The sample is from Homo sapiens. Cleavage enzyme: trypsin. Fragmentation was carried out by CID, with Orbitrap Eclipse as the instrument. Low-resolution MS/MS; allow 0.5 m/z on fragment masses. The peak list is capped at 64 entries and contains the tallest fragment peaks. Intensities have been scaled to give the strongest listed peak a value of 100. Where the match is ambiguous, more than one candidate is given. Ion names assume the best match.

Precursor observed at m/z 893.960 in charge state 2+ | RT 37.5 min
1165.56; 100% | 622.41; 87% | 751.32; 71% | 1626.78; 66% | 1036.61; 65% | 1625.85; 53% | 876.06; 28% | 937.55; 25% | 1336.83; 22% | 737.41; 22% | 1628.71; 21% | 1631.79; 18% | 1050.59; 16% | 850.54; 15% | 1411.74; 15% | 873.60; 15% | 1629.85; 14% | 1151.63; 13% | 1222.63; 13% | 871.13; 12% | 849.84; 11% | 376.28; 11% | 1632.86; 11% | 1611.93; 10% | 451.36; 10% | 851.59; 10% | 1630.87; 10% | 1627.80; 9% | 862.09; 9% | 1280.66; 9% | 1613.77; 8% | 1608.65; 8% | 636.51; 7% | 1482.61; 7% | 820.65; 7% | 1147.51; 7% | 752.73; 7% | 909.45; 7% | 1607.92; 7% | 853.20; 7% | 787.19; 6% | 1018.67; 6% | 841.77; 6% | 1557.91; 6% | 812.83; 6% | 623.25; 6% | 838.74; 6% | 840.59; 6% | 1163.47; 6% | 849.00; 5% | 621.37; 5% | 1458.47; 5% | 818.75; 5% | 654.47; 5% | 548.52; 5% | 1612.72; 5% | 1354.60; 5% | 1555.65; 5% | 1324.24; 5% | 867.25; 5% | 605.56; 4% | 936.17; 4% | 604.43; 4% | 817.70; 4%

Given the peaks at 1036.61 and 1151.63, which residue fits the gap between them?
They sit 115.02 apart, and that matches aspartate (D) (residue mass 115.03).

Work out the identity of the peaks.
376.28 -> b(1), 451.36 -> y(1), 548.52 -> y(2)-NH3, 604.43 -> y(3)-H2O, 622.41 -> y(3), 623.25 -> y(3) iso1, 636.51 -> b(3), 737.41 -> y(4), 751.32 -> b(4), 850.54 -> y(5), 851.59 -> y(5) iso1, 909.45 -> a(6), 937.55 -> b(6), 1018.67 -> y(7)-H2O, 1036.61 -> y(7), 1050.59 -> b(7), 1147.51 -> b(8)-H2O, 1151.63 -> y(8), 1165.56 -> b(8), 1222.63 -> b(9), 1280.66 -> y(9), 1411.74 -> y(10)

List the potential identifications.
#1 [+304.2071]-AMEDGEIDGNK[+304.2071] | confident, 99%

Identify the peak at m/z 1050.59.
m/z 1050.59 is due to b(7), that is, the first 7 residues (AMEDGEI), charge 1+.

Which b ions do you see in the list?
b1, b3, b4, b6, b7, b8 and b9.